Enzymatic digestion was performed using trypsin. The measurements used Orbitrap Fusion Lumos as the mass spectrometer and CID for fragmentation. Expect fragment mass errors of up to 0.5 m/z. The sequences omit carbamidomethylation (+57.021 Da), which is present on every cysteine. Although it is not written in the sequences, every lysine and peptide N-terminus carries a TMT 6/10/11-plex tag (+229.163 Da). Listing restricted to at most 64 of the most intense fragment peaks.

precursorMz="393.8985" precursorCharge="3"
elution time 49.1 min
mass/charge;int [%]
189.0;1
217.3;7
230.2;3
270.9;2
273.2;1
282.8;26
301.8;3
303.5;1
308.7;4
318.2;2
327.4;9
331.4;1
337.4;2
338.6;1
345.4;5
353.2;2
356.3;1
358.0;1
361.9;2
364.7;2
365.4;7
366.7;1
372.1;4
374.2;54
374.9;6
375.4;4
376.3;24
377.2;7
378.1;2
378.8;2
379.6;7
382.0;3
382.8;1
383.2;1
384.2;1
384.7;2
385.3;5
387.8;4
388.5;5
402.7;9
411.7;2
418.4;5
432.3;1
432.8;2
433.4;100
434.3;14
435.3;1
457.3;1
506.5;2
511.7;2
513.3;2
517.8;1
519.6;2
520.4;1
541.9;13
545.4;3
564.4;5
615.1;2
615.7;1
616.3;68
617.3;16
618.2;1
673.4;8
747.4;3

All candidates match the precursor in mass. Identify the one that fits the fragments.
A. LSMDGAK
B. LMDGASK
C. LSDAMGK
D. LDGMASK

The answer is C, LSDAMGK.

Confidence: good, 95%
Labelled peaks:
217.3	y2++
282.8	y3++
308.7	b4++
374.2	b5++
376.3	y1
377.2	y1 M+1
402.7	b6++
433.4	y2
434.3	y2 M+1
545.4	b3
564.4	y3
616.3	b4
617.3	b4 M+1
747.4	b5